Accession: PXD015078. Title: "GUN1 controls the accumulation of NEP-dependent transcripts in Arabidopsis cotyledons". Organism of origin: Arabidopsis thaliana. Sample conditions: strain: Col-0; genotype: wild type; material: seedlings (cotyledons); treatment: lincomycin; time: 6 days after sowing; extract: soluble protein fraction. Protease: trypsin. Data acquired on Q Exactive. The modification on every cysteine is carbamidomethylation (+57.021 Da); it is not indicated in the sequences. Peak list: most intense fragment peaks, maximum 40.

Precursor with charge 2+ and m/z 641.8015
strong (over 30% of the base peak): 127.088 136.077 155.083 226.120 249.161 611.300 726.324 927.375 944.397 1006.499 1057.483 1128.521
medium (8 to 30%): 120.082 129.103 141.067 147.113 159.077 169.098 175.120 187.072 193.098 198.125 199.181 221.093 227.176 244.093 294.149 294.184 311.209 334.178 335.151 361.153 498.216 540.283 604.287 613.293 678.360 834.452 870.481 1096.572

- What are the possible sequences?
  GPALW[+31.9898]DIYCR
Posterior probability: 90%
Lower-ranked matches: none

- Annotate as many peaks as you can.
  127.088: a2 | 136.077: Y immonium | 155.083: b2 | 169.098: internal-PA | 175.120: y1 | 198.125: a3 | 226.120: b3 | 335.151: y2 | 498.216: y3 | 604.287: y9-H2O²⁺ | 611.300: y4 | 613.293: y9²⁺ | 726.324: y5 | 927.375: y6-NH3 | 944.397: y6 | 1057.483: y7 | 1128.521: y8